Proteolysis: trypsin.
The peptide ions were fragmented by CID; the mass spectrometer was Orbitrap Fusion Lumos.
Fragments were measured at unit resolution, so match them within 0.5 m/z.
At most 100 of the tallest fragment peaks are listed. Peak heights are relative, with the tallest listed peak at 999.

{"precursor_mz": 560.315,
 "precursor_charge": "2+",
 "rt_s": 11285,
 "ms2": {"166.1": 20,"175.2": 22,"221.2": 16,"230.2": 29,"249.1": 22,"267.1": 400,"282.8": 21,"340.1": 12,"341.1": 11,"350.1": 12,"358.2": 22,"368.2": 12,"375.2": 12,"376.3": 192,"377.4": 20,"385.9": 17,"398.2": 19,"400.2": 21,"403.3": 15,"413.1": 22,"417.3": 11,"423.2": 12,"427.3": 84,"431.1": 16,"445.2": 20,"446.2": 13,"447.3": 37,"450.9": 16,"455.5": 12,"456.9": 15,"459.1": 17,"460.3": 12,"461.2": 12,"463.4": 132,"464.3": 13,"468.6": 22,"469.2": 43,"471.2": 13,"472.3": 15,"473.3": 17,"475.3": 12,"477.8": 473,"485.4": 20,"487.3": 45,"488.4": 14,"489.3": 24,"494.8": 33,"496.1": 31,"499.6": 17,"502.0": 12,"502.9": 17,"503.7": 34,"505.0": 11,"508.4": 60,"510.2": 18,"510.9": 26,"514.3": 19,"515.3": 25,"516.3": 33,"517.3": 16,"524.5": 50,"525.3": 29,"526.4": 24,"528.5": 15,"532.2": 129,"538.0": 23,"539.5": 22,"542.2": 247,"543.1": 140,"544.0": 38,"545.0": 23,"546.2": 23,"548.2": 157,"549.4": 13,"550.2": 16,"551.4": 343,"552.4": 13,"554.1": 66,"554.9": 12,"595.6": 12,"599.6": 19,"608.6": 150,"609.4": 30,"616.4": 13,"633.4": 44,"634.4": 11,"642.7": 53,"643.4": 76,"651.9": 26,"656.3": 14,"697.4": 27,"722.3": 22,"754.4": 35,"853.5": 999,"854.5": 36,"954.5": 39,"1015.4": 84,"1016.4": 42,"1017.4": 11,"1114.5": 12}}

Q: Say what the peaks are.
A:
* 166.1 = y1+
* 267.1 = y2+
* 633.4 = y6+
* 358.2 = b2+
* 487.3 = b3+
* 697.4 = b5+
* 754.4 = b6+
* 853.5 = b7+
* 954.5 = b8+
* 249.1 = y2-H2O+
* 469.2 = b3-H2O+
* 551.4 = prec-H2O++
* 488.4 = b3+ iso1
* 634.4 = y6+ iso1
* 854.5 = b7+ iso1

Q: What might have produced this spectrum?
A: [TMT6plex]-AGEPLGVTF (0.98)

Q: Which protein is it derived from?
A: Protein associated with LIN7 2, MAGUK p55 family member (Pals2, B5DFE0), residues 163 to 171.

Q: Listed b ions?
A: b2, b3, b5, b6, b7 and b8.

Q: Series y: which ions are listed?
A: y1, y2 and y6.

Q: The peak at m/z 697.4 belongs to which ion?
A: m/z 697.4, ion b5+, the first 5 residues (AGEPL), charge 1+.